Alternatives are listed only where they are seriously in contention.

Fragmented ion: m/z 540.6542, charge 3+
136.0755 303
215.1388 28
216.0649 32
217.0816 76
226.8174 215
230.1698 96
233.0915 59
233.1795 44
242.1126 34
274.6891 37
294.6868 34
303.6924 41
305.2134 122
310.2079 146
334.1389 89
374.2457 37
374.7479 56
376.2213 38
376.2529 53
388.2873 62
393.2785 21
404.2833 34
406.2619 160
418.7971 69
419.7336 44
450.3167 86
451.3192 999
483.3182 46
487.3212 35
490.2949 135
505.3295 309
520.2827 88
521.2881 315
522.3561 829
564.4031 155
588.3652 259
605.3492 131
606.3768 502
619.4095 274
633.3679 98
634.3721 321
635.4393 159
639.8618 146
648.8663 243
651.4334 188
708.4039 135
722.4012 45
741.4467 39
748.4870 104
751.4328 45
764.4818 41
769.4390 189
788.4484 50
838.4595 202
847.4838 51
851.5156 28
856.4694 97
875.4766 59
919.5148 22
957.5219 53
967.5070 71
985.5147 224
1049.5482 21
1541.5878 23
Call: [TMTpro]-TVTYSELAK[TMTpro], firm, 99%
Modifications: a TMTpro tag on the N-terminus and a TMTpro tag on K9 | Bonds covered: 8 of 8 | Species: Bdellovibrio bacteriovorus | Residues whose order the peaks leave open: none
Labelled peaks: 136.0755: Imm-Y, 217.0816: int SE, 305.2134: tag ion, 406.2619: b1, 451.3192: y1, 487.3212: b2-H2O, 505.3295: b2, 522.3561: y2, 588.3652: b3-H2O, 606.3768: b3, 635.4393: y3, 741.4467: a4, 751.4328: b4-H2O, 764.4818: y4, 769.4390: b4, 838.4595: b5-H2O, 851.5156: y5, 856.4694: b5, 957.5219: a6, 967.5070: b6-H2O, 985.5147: b6

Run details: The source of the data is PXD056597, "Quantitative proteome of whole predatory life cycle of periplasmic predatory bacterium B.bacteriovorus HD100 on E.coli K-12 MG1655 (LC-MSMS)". The sample was taken from Bdellovibrio bacteriovorus HD100. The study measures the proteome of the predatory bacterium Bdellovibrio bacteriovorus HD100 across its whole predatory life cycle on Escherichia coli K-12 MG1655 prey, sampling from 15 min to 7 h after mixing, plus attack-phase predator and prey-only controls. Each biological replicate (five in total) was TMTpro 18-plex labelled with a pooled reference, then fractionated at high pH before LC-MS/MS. Experimental condition: strain: HD100 and K-12 MG1655; material: cell pellet; genotype: wild type; medium: Ca/HEPES buffer. The sample was digested using trypsin. The peptides were measured on Orbitrap Fusion Lumos.